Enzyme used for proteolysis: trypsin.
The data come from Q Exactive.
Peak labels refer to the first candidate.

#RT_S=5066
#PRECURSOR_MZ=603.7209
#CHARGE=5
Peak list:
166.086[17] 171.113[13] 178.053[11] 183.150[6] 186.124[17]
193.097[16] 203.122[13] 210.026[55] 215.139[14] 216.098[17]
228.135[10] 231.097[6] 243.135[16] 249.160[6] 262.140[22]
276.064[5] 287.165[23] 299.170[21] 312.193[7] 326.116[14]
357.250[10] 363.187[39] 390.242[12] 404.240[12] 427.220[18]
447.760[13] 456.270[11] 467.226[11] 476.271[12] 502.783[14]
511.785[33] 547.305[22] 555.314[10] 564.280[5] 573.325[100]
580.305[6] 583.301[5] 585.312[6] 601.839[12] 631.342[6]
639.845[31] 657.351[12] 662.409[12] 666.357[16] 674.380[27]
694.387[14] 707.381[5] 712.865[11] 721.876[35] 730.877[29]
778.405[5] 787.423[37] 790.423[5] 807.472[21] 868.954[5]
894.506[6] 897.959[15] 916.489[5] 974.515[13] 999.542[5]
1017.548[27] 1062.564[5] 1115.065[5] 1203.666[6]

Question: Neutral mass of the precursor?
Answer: A neutral mass of 3013.568 Da follows from (m/z − 1.00728) × 5.

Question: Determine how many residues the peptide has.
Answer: Number of residues: 27.

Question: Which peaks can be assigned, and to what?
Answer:
262.14,y2
363.19,y3
476.27,y4
573.33,y5
287.17,y5++
1017.55,y9
601.84,y11++
666.36,y12++
730.88,y13++
787.42,y14++
868.95,y15++
694.39,b6
807.47,b7
404.24,b7++
894.51,b8
447.76,b8++
511.79,b9++
547.31,b10++
639.85,b12++
555.31,y5-H2O
657.35,y6-NH3
999.54,y9-H2O
721.88,y13-H2O++
564.28,b5-NH3
502.78,b9-H2O++
712.87,b13-NH3++
897.96,b16-H2O++
186.12,GK internal
215.14,IT internal
216.10,SQ internal
231.10,TE internal
243.14,EL internal
312.19,ITP internal
427.22,PLTD internal
467.23,SHEL internal

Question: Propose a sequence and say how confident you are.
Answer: VKSHELISQAQGYLEEGKTEITPLTDK
Reliability: confident, 99%

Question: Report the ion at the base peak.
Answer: The peak at m/z 573.325 is y5: the last 5 residues (PLTDK), charge 1+.

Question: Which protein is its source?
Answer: Type-4 ice-structuring protein LS-12 (AFP4, B9EPP5), residues 45 to 71.